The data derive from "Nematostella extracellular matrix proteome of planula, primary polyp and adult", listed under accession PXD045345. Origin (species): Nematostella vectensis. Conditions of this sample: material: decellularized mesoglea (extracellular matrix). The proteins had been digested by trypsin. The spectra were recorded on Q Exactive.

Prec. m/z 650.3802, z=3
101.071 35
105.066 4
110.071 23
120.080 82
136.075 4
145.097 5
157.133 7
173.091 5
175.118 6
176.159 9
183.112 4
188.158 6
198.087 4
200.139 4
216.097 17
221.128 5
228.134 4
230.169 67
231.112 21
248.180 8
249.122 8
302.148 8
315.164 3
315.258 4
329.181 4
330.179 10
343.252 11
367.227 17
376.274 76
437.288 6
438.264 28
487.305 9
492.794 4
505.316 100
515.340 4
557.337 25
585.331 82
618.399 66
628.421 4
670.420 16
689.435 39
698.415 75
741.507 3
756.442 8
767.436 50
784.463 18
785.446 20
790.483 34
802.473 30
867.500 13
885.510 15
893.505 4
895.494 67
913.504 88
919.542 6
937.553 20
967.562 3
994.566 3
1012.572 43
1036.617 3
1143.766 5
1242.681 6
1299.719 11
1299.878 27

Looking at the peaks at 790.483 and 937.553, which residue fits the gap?
It works out to 147.070, which fits phenylalanine (F) (residue mass 147.068).

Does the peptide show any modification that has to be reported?
Yes; a TMT 6/10/11-plex tag on the N-terminus and a TMT 6/10/11-plex tag on K13.

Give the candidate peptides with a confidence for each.
(tmt)-HAFLSQVFTAIEK(tmt)
Probability correct: 99%
Lower-ranked matches: none

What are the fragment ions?
y1 376.274
y2 505.316
y3 618.399
y4 689.435
y5 790.483
y6 937.553
y7 1036.617
b1 367.227
b2 438.264
b3 585.331
b4 698.415
b5 785.446
b6 913.504
b7 1012.572
y2-H2O 487.305
y6-H2O 919.542
b5-H2O 767.436
b6-H2O 895.494
b7-H2O 994.566
b9-H2O 1242.681
a3 557.337
a4 670.420
a6 885.510
int TA-CO 145.097
int TA 173.091
int SQ-H2O 198.087
int QV-CO 200.139
int SQ 216.097
int FT-CO 221.128
int QV 228.134
int FT-H2O 231.112
int FT 249.122
int SQV 315.164
int LSQ 329.181
imm Q 101.071
imm H 110.071
imm F 120.080
intact tag 230.169

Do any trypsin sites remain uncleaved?
There are none.

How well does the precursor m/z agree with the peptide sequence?
0.0 ppm, based on a calculated m/z of 650.3802.

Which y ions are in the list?
y1, y2, y3, y4, y5, y6 and y7.

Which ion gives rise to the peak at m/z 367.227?
The ion observed at m/z 367.227 is b1. It represents the first residue (H), charge 1+.